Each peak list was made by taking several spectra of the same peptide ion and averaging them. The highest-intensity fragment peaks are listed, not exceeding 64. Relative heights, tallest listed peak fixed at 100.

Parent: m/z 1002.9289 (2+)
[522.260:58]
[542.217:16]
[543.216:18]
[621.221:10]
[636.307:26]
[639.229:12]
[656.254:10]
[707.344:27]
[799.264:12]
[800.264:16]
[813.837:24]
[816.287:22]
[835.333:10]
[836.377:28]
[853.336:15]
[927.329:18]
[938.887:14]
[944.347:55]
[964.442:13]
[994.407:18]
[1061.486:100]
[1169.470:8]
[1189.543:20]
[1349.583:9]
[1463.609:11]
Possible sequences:
1) GASYYNC[Carbamidomethyl]QPGAEANPYSR (confidence 0.99)
Modifications: carbamidomethylation on C7 | Monoisotopic mass: 2003.8432 Da | Share of listed intensity explained: 88% | Order taken from the database: G1-A2, S3-Y4, G10-A11, P15-R18
Assignments:
- y4, 522.260
- y5 +N, 636.307
- y6 +A, 707.344
- y7 +E, 836.377
- y9 +GA, 964.442
- y10 +P, 1061.486
- y11 +Q, 1189.543
- y12 +C[Carbamidomethyl], 1349.583
- y13 +N, 1463.609
- y14^2 +Y, 813.837
- y16^2 +SY, 938.887
- b5, 542.217
- b6 +N, 656.254
- b7 +C[Carbamidomethyl], 816.287
- b8 +Q, 944.347
- b11 +PGA, 1169.470
- b6-NH3, 639.229
- b7-NH3, 799.264
- b8-NH3, 927.329
- prec-NH3^2, 994.407

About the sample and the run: Taxonomy: Zea mays. Acquired with CID fragmentation.